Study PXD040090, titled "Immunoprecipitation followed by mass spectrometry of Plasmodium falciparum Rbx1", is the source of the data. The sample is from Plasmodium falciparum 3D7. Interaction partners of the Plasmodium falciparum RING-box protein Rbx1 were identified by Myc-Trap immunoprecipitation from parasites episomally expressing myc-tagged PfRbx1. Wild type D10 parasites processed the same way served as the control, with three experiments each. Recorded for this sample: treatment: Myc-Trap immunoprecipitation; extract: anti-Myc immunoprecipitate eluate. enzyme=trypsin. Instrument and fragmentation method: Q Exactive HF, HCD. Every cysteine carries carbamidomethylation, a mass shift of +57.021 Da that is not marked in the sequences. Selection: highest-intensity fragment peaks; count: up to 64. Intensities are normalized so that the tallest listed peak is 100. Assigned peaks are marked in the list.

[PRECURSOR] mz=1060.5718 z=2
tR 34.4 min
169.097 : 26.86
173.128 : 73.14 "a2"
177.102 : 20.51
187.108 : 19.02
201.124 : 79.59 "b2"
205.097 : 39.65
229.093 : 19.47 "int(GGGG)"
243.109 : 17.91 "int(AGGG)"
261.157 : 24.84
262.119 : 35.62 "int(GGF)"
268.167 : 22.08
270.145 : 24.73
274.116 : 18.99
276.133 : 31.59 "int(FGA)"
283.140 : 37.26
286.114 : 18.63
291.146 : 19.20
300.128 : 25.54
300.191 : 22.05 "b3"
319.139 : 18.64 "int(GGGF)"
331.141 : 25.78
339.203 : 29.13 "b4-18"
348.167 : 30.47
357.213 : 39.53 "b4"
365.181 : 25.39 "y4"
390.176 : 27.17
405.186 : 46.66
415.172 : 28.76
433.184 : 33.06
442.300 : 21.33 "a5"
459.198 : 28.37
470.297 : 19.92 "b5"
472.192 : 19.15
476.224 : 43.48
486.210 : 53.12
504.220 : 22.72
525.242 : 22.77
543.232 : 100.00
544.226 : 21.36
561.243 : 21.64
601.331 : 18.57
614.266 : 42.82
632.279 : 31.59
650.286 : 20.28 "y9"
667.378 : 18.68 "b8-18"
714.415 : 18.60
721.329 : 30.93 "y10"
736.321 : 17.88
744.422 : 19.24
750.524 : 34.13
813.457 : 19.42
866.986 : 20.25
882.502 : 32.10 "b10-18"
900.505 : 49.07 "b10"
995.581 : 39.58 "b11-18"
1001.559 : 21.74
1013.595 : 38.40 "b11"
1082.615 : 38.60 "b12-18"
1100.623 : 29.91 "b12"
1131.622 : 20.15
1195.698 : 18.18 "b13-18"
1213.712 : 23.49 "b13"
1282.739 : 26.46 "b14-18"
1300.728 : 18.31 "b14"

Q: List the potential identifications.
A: SLVGLGGTKSISISVAGGGGGFGAA
Reliability: high, 99%

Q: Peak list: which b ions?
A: b2, b3, b4, b5, b10, b11, b12, b13 and b14.

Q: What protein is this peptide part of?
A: Keratin, type II cytoskeletal 2 epidermal (KRT2, P35908, Homo sapiens), residues 62 to 86.

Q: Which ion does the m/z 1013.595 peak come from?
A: m/z 1013.595 is identified as b11, representing the first 11 residues (SLVGLGGTKSI), charge 1+.